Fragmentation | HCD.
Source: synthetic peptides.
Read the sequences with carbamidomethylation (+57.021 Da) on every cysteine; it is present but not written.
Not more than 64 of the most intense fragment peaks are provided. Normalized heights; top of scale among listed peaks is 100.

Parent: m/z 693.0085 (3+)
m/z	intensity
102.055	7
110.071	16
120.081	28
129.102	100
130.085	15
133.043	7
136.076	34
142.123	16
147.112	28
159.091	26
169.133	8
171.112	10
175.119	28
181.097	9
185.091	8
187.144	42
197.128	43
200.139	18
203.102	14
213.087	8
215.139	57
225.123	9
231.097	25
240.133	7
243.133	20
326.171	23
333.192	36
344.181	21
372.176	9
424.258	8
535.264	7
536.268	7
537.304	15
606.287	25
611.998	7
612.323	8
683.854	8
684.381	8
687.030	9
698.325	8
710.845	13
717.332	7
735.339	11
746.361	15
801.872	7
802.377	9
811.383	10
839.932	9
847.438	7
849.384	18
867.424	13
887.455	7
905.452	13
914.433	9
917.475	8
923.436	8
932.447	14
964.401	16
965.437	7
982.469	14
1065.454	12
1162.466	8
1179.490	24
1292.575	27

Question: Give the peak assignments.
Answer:
147.112,y1 +K
333.192,y2 +W
606.287,y5 +GSE
735.339,y6 +E
849.384,y7 +N
964.401,y8 +D
1065.454,y9 +T
1179.490,y10 +N
1292.575,y11 +L
710.845,y12^2 +K
746.361,y13^2 +A
867.424,y15^2 +LE
982.469,y17^2 +TE
215.139,b2 +IT
344.181,b3 +E
129.102,y1-H2O
130.085,y1-NH3
717.332,y6-H2O
1162.466,y10-NH3
801.872,y14-H2O^2
802.377,y14-NH3^2
923.436,y16-NH3^2
197.128,b2-H2O
326.171,b3-H2O
187.144,a2
200.139,AK internal
203.102,TE-CO internal
213.087,TE-H2O internal
225.123,EL-H2O internal
231.097,TE internal
243.133,EL internal
372.176,ELE internal
102.055,imm E
159.091,imm W

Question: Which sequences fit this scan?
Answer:
#1 ITELEAKLNTDNEGSEWK | 0.99

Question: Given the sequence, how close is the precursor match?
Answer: The calculated m/z comes out at 693.0077, for an error of +1.2 ppm.

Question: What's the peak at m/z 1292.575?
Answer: m/z 1292.575 = y11; the last 11 residues (LNTDNEGSEWK), charge 1+.